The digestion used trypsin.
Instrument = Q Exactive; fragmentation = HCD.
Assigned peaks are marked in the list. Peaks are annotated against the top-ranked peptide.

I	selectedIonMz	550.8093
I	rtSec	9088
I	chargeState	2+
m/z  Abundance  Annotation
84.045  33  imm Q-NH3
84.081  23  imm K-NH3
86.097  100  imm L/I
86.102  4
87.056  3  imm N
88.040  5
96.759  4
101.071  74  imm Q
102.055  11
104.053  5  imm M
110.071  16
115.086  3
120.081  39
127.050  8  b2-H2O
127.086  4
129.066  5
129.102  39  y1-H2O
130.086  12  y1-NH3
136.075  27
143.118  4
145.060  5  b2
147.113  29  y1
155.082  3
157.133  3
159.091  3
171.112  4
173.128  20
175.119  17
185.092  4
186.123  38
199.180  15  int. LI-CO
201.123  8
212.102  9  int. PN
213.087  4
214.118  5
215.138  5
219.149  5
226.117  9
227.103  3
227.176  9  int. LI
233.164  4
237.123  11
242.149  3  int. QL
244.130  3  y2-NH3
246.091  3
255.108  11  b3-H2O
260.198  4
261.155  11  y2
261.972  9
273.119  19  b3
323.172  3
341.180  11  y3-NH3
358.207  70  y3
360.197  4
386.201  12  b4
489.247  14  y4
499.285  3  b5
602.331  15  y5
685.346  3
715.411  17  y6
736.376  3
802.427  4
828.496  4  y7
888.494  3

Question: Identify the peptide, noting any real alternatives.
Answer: GSQLILMPNK (99%)